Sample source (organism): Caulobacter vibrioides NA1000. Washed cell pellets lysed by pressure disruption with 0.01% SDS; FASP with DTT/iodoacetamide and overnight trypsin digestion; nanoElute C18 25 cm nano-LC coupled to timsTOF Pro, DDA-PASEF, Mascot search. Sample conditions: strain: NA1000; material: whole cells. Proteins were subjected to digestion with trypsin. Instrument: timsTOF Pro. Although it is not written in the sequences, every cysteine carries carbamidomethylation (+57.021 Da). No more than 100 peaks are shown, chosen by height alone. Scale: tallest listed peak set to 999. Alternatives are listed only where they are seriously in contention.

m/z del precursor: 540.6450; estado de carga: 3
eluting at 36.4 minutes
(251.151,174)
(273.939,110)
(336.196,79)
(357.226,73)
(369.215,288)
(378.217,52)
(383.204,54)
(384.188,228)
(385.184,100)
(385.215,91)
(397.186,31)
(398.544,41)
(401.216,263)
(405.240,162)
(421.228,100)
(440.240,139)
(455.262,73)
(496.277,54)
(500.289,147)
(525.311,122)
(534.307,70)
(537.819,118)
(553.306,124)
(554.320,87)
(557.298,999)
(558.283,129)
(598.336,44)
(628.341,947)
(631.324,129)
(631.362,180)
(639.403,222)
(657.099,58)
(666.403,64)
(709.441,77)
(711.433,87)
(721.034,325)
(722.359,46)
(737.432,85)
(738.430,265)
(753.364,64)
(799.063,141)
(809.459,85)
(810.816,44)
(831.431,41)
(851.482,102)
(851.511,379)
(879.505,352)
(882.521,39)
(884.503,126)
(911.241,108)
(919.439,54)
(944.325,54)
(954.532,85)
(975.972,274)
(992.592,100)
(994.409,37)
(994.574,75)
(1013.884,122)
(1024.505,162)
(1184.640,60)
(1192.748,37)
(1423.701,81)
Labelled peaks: 401.22 is y3 | 500.29 is y4 | 557.30 is y5 | 628.34 is y6 | 954.53 is y10 | 534.31 is y11++ | 385.22 is b3 | 553.31 is b5 | 666.40 is b6 | 737.43 is b7 | 369.22 is b7++ | 879.51 is b9 | 992.59 is b10 | 383.20 is y3-H2O | 384.19 is y3-NH3 | 525.31 is y11-H2O++ | 357.23 is a3 | 851.51 is a9
Peptide candidates:
- IDRPAIAAALAGVPER [99%]
Modifications: none | Formula: C71H122N22O21 | Monoisotopic mass: 1618.9155 Da | Error: -1.4 ppm | Share of listed intensity explained: 49% | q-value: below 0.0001 | Protein's organism: Caulobacter vibrioides | Residues whose order the peaks leave open: I1-R3, P4-A5, P14-R16